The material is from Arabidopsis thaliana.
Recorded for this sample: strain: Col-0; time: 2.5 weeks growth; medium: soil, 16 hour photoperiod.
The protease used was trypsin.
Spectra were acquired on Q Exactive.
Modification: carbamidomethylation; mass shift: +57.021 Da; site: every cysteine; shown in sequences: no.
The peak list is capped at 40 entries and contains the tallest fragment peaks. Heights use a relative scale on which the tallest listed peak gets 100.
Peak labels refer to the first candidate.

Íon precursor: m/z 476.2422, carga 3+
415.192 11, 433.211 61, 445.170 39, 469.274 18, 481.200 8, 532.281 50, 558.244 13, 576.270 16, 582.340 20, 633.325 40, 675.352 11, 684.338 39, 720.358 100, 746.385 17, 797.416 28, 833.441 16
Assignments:
415.192  y3-H2O
433.211  y3
481.200  b4
532.281  y4
576.270  b5-H2O
633.325  y5
720.358  y6
833.441  y7
Sequence: ESYTILSTVEER
Certainty: 0.99
Formula: C61H99N15O24
Calculated mass: 1425.6987 Da
Error: +4.2 ppm
Intensity explained: 62%
Cleavages seen: 6 of 11
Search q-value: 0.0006
Observed mass: 1425.705 Da
Order not shown by the fragments: E1-T4, E10-R12